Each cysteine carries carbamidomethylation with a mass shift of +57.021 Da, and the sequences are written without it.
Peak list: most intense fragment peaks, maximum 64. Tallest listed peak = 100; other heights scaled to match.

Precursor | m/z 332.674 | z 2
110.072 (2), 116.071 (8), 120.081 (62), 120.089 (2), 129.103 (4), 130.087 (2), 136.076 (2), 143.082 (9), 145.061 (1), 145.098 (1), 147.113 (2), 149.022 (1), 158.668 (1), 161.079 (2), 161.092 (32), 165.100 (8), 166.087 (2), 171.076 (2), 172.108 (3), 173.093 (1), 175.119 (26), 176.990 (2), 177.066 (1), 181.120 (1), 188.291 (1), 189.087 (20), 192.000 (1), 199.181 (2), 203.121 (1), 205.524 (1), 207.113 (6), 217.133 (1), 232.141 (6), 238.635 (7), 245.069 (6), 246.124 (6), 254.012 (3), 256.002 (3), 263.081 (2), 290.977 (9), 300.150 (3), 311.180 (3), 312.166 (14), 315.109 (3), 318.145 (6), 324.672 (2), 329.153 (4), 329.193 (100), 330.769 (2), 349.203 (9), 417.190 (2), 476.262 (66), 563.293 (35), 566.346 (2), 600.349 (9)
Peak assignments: {"y3": 329.193, "y4": 476.262, "immonium F": 120.081, "y5": 563.293, "a2": 161.092, "y1": 175.119, "b2": 189.087, "y3-NH3": 312.166, "y4(2+)": 238.635, "b3-H2O": 318.145, "y2": 232.141, "y3-H2O": 311.180, "b2-H2O": 171.076}
Putative IDs:
- TSFPGR [near certain]
Modified residues: none
Elemental formula: C29H45N9O9
Calculated mass: 663.3340 Da
From protein: L-aminoadipate-semialdehyde dehydrogenase-phosphopantetheinyl transferase (AASDHPPT, Q9NRN7)
Residues: 133-138
Taxon: Homo sapiens
Precursor neutral mass: 663.333 Da

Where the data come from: The sample was sourced from Homo sapiens. Digestion protease: trypsin. Which fragmentation method? HCD.